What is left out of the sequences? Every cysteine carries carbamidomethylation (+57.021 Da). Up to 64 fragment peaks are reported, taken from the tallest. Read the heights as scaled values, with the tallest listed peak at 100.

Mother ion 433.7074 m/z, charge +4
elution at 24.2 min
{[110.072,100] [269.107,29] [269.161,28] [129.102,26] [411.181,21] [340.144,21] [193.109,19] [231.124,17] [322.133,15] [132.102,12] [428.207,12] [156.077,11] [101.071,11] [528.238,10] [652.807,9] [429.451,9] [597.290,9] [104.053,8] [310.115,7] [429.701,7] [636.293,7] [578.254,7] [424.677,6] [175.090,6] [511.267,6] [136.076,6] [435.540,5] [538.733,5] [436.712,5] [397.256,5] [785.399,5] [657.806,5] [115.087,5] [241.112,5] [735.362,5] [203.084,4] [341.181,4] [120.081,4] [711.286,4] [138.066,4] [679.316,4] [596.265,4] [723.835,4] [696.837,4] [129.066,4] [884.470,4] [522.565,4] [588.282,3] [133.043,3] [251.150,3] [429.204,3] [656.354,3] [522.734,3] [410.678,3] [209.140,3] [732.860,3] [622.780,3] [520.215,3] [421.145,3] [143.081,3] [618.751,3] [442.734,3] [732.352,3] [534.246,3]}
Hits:
1. HMAAQGDHVECVKHL | 0.99
Formula: C72H114N24O22S2 | Monoisotopic mass: 1730.7981 Da | Explained intensity: 70% | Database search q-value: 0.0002 | Protein: Ankyrin-2 (ANK2, Q01484) | Position in protein: 337-351 | Organism: Homo sapiens | Precursor neutral mass: 1730.800 Da
Assignments:
imm(Q) 101.071
imm(M) 104.053
imm(H) 110.072
int AA-CO 115.087
y1 132.102
imm(C(cam)) 133.043
int AA 143.081
int MA-CO 175.090
int MA 203.084
a2 241.112
y2-H2O 251.150
b2 269.107
y2 269.161
int GDH 310.115
b3-H2O 322.133
b3 340.144
y8 3+ 341.181
y3 397.256
b4 411.181
b8 2+ 424.677
precursor-H2O 4+ 429.204
precursor-NH3 4+ 429.451
precursor-NH3 4+ isotope 429.701
y7 2+ 442.734
y8 2+ 511.267
b14 3+ 534.246
b10 2+ 538.733
b6-H2O 578.254
y10-H2O 2+ 588.282
b6 596.265
y10 2+ 597.290
b11 2+ 618.751
y11-NH3 2+ 652.807
y5 656.354
y12 2+ 696.837
b7 711.286
y13-NH3 2+ 723.835
y13 2+ 732.352
y6 785.399
y7 884.470

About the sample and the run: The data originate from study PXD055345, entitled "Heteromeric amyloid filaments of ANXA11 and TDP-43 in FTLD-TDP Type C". Species: Homo sapiens. Sarkosyl-insoluble filaments were extracted from cortex of individuals with FTLD-TDP Type C and analysed by chymotryptic peptide mass spectrometry. The aim was to identify the proteins that make up the filaments, including ANXA11 together with TDP-43. Runs are STAGE-tip peptide fractions from two individuals. Conditions of this sample: material: prefrontal cortex, sarkosyl-insoluble filament extract; clinical group: FTLD-TDP type C; extract: sarkosyl-insoluble, chymotrypsin digest; fraction: 3. Cleavage enzyme: chymotrypsin. Acquisition details: instrument Q Exactive Plus, fragmentation HCD.